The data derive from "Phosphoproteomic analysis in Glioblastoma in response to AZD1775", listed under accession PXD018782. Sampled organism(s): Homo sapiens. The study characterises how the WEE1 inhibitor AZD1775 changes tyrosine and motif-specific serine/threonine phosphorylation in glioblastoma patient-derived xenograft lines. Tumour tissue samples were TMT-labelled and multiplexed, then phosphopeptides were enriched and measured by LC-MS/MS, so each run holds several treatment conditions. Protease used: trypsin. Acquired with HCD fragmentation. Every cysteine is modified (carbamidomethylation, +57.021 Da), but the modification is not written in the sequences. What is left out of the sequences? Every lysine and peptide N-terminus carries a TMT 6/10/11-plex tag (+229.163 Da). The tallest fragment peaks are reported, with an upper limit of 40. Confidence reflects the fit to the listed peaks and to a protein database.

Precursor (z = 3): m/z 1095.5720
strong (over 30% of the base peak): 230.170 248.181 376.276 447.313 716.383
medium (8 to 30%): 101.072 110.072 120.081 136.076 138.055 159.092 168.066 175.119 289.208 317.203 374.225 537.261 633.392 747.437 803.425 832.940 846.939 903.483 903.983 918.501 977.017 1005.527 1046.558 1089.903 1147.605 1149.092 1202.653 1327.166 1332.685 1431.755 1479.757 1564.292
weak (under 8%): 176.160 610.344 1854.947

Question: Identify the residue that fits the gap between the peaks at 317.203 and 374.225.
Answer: The distance between the peaks is 57.022, which fits the residue mass of glycine (G), 57.021.

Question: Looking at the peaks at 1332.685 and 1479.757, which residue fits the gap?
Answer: Delta = 147.072; match: phenylalanine (F) (residue mass 147.068).

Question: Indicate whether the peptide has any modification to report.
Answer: No, none.

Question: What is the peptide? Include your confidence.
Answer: SGPFGQLFRPDNFIFGQTGAGNNWAK (confident)

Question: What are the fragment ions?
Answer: y1 +K 376.276, y2 +A 447.313, y3 +W 633.392, y4 +N 747.437, y6 +GN 918.501, y8 +GA 1046.558, y9 +T 1147.605, y11 +GQ 1332.685, y12 +F 1479.757, b1 +S 317.203, b2 +G 374.225, b6 803.425, b9++ +LFR 610.344, b11 +PD 1431.755, b11++ 716.383, b13++ +NF 846.939, b14++ +I 903.483, b15++ +F 977.017, b16++ +G 1005.527, b9-NH3 1202.653, a1 289.208, prec-NH3+++ 1089.903, Q immonium 101.072, F immonium 120.081, W immonium 159.092, tag ion 230.170, b14++ isotope 903.983

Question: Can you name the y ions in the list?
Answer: y1, y2, y3, y4, y6, y8, y9, y11 and y12.

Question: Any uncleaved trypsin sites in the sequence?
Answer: There are none.

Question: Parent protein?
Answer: Tubulin beta-6 chain (TUBB6, Q9BUF5), residues 78 to 103.

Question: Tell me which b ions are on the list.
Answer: b1, b2, b6, b9, b11, b13, b14, b15 and b16.